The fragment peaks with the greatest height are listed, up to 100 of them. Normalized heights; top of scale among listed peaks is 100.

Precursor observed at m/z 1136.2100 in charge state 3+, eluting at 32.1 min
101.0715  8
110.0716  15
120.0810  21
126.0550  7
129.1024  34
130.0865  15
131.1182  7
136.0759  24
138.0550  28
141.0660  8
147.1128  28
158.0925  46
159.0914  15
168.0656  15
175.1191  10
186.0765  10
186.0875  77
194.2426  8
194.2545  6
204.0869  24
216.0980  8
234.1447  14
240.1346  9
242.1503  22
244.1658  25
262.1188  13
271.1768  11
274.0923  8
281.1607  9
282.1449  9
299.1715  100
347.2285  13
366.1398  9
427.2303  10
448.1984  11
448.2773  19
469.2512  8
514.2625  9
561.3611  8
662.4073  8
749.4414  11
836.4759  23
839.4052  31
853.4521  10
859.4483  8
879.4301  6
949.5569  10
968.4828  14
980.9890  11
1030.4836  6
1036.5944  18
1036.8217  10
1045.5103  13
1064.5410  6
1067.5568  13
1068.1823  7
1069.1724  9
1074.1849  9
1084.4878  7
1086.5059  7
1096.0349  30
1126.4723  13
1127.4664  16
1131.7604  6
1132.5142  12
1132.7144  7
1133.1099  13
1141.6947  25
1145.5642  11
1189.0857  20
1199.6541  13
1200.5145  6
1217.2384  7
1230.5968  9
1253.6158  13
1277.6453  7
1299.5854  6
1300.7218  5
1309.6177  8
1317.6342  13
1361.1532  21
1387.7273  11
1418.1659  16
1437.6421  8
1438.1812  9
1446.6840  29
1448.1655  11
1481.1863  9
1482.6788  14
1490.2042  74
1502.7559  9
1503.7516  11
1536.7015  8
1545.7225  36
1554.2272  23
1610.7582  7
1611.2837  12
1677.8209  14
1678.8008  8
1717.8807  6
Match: NALQSGNSQESVTEQDSKDSTYSLSSTLTLSK isolated at M+1, strong
Chemical formula: C139H229N39O60 | Theoretical neutral mass: 3404.6067 Da | Backbone bonds with an ion: 27 of 31
Ions assigned: immonium Q = 101.0715; y1-18 = 129.1024; y1-17 = 130.0865; immonium Y = 136.0759; y1 = 147.1128; a2 = 158.0925; b2 = 186.0875; int QS = 216.0980; y2 = 234.1447; int LQ = 242.1503; a3 = 271.1768; b3-18 = 281.1607; b3-17 = 282.1449; b3 = 299.1715; y3 = 347.2285; b4 = 427.2303; y4 = 448.2773; b5 = 514.2625; y5 = 561.3611; y6 = 662.4073; y7 = 749.4414; y8 = 836.4759; y16^2 = 859.4483; y9 = 949.5569; y18^2 = 980.9890; y10 = 1036.5944; y19^2 = 1045.5103; y30^3 = 1074.1849; y20^2 = 1096.0349; y21^2 = 1145.5642; y22^2 = 1189.0857; y11 = 1199.6541; y23^2 = 1253.6158; b13-17 = 1299.5854; y24^2 = 1317.6342; y25^2 = 1361.1532; y13 = 1387.7273; y26^2 = 1418.1659; y27-17^2 = 1438.1812; y27^2 = 1446.6840; y28-18^2 = 1481.1863; y28^2 = 1490.2042; y14 = 1502.7559; y14+i = 1503.7516; y29-17^2 = 1545.7225; y29^2 = 1554.2272; y30^2 = 1610.7582; y16 = 1717.8807

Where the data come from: Material from Homo sapiens was analysed. Recorded for this sample: material: blood plasma; clinical group: obesity; extract: undepleted plasma digest. Tandem mass spectra were obtained by HCD.